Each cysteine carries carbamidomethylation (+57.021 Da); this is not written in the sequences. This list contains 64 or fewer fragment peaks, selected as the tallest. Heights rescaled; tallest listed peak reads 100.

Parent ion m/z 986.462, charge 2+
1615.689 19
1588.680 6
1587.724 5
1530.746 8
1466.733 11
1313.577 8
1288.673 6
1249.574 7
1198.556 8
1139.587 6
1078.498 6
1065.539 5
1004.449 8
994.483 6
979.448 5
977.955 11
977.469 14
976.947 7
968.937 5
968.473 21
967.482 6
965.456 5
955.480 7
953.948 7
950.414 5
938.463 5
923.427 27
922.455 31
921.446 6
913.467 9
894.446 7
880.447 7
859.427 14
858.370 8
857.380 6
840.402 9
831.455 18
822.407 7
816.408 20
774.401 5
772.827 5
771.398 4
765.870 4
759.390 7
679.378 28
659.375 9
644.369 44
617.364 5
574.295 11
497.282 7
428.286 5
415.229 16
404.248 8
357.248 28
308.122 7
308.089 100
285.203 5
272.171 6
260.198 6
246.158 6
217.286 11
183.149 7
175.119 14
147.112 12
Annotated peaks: 147.112 = y1; 260.198 = y2; 357.248 = y3; 428.286 = y4; 659.375 = y7; 774.401 = y8; 1004.449 = y10; 285.203 = b2; 497.282 = b4; 968.473 = b8; 1198.556 = b10; 1313.577 = b11; 772.827 = b14^2; 1615.689 = b15; 977.469 = p-18^2; 977.955 = p-17^2
Top hit: RKPDEINDDDDSGSAPLK (99%)
Theoretical neutral mass: 1970.9181 Da
Explained intensity: 23%
Bonds covered: 9 of 17
From protein: Basigin (bsg, A0A0R4ICR8)
Location: 357-374
Neutral mass: 1970.909 Da
Residues the ladder does not order: R1-K2, P3-D4, E5-D8, S12-S14

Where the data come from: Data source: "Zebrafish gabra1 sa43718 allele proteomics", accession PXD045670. The sample was prepared from Danio rerio. Proteomics of whole brain homogenates from zebrafish larvae carrying the gabra1 sa43718 nonsense allele compared with wildtype siblings. Pools of nine brains per genotype with two biological replicates were analysed to find proteins with abnormal expression after loss of gabra1 function. Recorded for this sample: material: whole brain homogenate. Cleavage enzyme: trypsin. Spectra were acquired on Q Exactive.